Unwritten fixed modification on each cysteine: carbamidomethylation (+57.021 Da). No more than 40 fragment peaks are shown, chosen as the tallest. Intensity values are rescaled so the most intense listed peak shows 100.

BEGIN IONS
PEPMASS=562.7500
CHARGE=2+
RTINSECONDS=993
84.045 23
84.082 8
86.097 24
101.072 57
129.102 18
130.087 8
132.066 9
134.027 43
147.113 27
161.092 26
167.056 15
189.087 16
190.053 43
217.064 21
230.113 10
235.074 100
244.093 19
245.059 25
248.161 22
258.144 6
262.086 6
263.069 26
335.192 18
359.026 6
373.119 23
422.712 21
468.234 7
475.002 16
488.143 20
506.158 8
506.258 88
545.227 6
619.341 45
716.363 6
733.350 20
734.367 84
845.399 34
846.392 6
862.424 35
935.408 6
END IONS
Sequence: CTQ[+0.9840]DLGNSTK
Reliability: probable
Alternative assignments: CTQDLGNSTK isolated at M+1 (unlikely)
The 1 Da shift has two readings: isotope or deamidation.
Mods: deamidation on Q3; Formula: C43H73N13O20S; Calculated monoisotopic mass: 1123.4816 Da; Mass error: +3.5 ppm; Matched intensity: 49%; Bond coverage: 7 of 9; Protein match: Talin-1 (TLN1, Q9Y490); Protein positions: 1087-1096; Organism: Homo sapiens; Precursor neutral mass: 1123.485 Da; Order not shown by the fragments: C1-T2, G6-N7
Labelled peaks (best match): y1 (147.11), y2 (248.16), y3 (335.19), y5 (506.26), y6 (619.34), y7 (734.37), b2 (262.09), b4 (506.16), y1-H2O (129.10), y1-NH3 (130.09), y7-H2O (716.36), y8-H2O (845.40), y8-NH3 (846.39), b3-H2O (373.12), b4-H2O (488.14), int. ST-CO (161.09), int. ST (189.09), immonium K-NH3 (84.08), immonium L/I (86.10)

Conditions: Organism: Homo sapiens. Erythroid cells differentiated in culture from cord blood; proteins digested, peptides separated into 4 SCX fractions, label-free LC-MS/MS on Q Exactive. Digestion protease: trypsin. Fragmentation type: HCD.